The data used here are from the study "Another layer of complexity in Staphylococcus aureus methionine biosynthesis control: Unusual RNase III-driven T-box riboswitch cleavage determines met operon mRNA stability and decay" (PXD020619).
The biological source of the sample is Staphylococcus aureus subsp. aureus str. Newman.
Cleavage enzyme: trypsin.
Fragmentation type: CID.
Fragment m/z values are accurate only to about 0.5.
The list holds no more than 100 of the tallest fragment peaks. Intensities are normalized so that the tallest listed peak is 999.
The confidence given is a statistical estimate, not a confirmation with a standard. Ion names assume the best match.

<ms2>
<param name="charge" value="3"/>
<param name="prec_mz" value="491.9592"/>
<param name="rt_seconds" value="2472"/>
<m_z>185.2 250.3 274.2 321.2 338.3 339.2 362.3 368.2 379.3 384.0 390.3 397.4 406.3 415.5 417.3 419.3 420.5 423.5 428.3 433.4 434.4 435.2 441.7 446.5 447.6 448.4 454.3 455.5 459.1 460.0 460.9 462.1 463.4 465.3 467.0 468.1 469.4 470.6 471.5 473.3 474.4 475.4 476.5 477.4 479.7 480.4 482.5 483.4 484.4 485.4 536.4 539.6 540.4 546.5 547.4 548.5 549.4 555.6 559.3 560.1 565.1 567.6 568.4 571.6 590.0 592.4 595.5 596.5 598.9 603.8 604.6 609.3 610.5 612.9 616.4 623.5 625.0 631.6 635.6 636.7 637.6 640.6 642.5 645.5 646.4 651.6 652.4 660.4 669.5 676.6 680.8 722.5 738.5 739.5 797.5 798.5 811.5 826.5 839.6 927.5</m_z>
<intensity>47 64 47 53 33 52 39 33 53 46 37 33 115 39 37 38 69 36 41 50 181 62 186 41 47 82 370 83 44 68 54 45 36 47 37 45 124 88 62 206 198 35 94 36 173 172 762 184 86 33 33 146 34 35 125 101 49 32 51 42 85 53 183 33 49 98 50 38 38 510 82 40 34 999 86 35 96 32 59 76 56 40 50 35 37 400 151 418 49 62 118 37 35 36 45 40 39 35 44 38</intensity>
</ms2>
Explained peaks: 185.2 is y1, 321.2 is y2, 434.4 is y3, 547.4 is y4, 676.6 is y5, 839.6 is y6, 612.9 is y10++, 680.8 is y11++, 454.3 is y11+++, 250.3 is b2, 379.3 is b3, 927.5 is b8, 568.4 is b10-H2O++, 435.2 is y3 M+1
Peptide candidates: {"LK[+8.0142]EQGAYEIIK[+8.0142]R[+10.0083]": "high"}
Mods: a heavy SILAC label on K2, a heavy SILAC label on K11 and a heavy SILAC label on R12; Elemental formula: C47[13C]18H110N10[15N]8O19; Theoretical neutral mass: 1472.8561 Da; Share of listed intensity explained: 25%; Bonds covered: 9 of 11; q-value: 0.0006; Protein match: Porphobilinogen deaminase (hemC, A6QHK4); Species: Staphylococcus aureus; Neutral mass: 1472.856 Da; Residues whose order the peaks leave open: Q4-A6